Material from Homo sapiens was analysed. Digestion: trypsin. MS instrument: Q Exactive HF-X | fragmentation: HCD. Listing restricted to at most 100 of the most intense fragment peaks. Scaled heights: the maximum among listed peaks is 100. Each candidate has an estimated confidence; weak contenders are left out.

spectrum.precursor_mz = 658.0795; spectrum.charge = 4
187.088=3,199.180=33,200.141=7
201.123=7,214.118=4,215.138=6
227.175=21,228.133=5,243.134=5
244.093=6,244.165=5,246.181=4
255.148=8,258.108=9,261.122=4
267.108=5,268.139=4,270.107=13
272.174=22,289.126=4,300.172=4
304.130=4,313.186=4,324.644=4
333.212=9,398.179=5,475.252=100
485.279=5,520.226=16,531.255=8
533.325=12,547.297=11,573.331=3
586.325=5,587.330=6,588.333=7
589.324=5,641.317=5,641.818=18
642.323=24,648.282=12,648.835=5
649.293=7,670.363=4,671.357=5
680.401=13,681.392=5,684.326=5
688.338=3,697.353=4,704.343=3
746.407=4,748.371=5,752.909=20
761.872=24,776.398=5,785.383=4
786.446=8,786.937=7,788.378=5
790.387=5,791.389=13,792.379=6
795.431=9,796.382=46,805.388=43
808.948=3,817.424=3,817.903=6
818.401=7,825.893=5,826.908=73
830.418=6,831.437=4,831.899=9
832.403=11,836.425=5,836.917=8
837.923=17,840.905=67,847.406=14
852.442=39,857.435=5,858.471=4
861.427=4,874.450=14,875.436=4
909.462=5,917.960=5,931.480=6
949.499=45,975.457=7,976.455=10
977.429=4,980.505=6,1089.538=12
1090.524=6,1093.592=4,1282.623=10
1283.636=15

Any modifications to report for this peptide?
Yes, the peptide is modified: cyclisation to pyroglutamate on the N-terminus.

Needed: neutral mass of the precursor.
2628.289 Da = 4 × (m/z − 1.00728).

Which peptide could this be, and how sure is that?
1. (-17.03)-QRHDGAFLIRESESAPGDFSLSVK: confident

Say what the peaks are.
199.18  LI-CO internal
201.12  SL internal
215.14  y4-NH3++
227.18  LI internal
244.09  DGA internal
246.18  y2
268.14  b2
270.11  PGD internal
289.13  b5++
324.64  b6++
333.21  y3
398.18  b7++
475.25  y9++
520.23  b4
533.33  y5
648.28  b6
680.40  y6
688.34  b12-H2O++
697.35  b12++
761.87  b13++
795.43  y7
796.38  b14-H2O++
805.39  b14++
831.90  b15-H2O++
832.40  b15-NH3++
840.91  b15++
852.44  y8
861.43  y16++
909.46  y17-NH3++
931.48  y9-H2O
949.50  y9
975.46  b18++
1090.52  y11-NH3

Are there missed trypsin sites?
2, on the C-terminal side of R2 and R10.

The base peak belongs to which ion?
The peak at m/z 475.252 comes from y9++, that is, the last 9 residues (PGDFSLSVK), charge 2+.

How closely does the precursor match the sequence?
The calculated m/z is 658.0806, so the error is -1.6 ppm.

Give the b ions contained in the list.
b2, b4, b5, b6, b7, b12, b13, b14, b15 and b18.